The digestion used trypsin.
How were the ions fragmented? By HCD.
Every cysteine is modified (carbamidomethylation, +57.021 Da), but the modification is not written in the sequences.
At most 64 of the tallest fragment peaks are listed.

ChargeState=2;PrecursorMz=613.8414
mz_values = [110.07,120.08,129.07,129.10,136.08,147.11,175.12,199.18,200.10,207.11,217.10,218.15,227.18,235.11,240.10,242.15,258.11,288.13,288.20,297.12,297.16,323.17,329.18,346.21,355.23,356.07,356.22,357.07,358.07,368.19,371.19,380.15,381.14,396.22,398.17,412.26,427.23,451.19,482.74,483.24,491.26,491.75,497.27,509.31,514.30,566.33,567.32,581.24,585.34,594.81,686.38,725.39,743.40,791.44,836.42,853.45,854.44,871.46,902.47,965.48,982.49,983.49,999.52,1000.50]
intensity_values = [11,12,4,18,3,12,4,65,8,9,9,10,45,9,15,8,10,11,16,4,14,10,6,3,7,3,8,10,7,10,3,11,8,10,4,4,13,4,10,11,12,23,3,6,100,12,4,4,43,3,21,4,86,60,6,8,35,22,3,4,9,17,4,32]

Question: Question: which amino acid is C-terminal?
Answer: It is lysine (K).

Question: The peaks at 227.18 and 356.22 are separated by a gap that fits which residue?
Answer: The gap comes to 129.04. The residue that fits is glutamine (Q) with deamidation, residue mass 129.04.

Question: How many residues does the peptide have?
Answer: Number of residues: 12.

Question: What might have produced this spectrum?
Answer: LLQ(deam)QGTAPAQAK
Assignment confidence: 0.99

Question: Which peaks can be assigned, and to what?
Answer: 514.30 y5, 743.40 y8, 199.18 a2, 227.18 b2, 585.34 y6, 854.44 y9-NH3, 1000.50 y10, 491.75 y10-H2O^2+, 871.46 y9, 686.38 y7, 129.10 y1-H2O, 297.16 int PAQ, 427.23 y9-H2O^2+, 147.11 y1, 368.19 int APAQ, 218.15 y2, 258.11 int Q(deam)Q, 982.49 y10-H2O, 200.10 int AQ, 356.22 b3, 853.45 y9-H2O, 329.18 y3-NH3, 725.39 y8-H2O, 346.21 y3, 371.19 int LQ(deam)Q, 497.27 y5-NH3

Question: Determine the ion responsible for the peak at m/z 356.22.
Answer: m/z 356.22 is identified as b3, representing the first 3 residues (LLQ), charge 1+.

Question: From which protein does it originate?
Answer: Transcriptional repressor p66-alpha (GATAD2A, Q86YP4), residues 476 to 487.

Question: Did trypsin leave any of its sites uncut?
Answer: No.

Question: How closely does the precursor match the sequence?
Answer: The error is +1.3 ppm relative to the theoretical m/z of 613.8406.